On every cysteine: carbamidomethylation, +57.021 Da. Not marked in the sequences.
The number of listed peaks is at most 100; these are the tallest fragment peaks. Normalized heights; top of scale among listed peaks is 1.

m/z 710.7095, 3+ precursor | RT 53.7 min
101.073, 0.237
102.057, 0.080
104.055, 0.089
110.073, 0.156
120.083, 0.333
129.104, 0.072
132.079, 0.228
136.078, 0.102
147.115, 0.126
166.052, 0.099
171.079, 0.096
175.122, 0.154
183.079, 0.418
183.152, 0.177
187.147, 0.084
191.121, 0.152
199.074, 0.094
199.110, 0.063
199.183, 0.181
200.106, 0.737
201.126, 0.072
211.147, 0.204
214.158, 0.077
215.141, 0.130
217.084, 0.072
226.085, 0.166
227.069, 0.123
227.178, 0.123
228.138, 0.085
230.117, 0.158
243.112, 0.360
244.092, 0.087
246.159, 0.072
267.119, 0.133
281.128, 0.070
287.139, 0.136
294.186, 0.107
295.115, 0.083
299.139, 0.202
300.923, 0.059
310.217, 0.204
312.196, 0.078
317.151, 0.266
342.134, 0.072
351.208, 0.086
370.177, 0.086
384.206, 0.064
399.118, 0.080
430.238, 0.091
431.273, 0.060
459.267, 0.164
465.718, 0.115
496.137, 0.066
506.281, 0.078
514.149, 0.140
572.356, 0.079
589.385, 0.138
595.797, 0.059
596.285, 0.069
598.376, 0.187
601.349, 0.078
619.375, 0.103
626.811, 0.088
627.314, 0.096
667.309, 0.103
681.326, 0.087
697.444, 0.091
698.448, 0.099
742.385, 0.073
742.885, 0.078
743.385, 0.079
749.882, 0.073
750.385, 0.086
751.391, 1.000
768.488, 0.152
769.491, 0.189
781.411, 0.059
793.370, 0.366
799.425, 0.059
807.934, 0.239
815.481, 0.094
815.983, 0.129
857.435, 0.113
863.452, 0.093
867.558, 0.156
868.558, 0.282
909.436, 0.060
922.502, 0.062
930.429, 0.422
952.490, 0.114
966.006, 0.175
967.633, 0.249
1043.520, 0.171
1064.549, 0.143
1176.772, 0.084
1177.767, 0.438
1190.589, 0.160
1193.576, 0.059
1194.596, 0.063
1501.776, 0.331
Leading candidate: AQSTQIPTLFIHGFNGNER
Certainty: 99%
Theoretical neutral mass: 2129.0654 Da; Mass error: +19.4 ppm; Bond coverage: 9 of 18; From protein: Alpha/beta hydrolase (BTBSAS_10159, A0A1D2K056); Position in protein: 34-52; Species: Brochothrix thermosphacta; Observed mass: 2129.107 Da
Peaks accounted for:
* 101.07 = Q immonium
* 102.06 = E immonium
* 110.07 = H immonium
* 120.08 = F immonium
* 175.12 = y1
* 183.08 = b2-NH3
* 200.11 = b2
* 287.14 = b3
* 294.19 = int IPT-H2O
* 299.14 = int QST-H2O
* 312.20 = int IPT
* 317.15 = int QST
* 370.18 = b4-H2O
* 430.24 = int STQI
* 459.27 = int PTLF
* 465.72 = y8^2
* 572.36 = int PTLFI
* 595.80 = y10^2
* 742.39 = y13-H2O^2
* 742.89 = y13-NH3^2
* 743.39 = y13-NH3^2 isotope
* 751.39 = y13^2
* 793.37 = y7
* 799.43 = y14-NH3^2
* 807.93 = y14^2
* 863.45 = y15-NH3^2
* 930.43 = y8
* 966.01 = y17^2
* 1043.52 = y9
* 1190.59 = y10
* 1501.78 = y13
Apparently also in the isolation window: NQPIVVAVPVNLR (2+), giving b2 243.11, y5 598.38, y6 697.44, y7 768.49, y8 867.56

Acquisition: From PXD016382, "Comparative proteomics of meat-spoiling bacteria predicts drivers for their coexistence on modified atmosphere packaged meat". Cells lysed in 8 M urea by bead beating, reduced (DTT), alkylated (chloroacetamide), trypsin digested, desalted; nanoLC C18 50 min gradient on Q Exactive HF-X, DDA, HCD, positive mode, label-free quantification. Conditions of this sample: material: bacterial cells; medium: meat simulation medium; time: exponential growth phase. Proteins were digested with trypsin. Mass spectrometer: Q Exactive HF-X. Fragmentation method: HCD.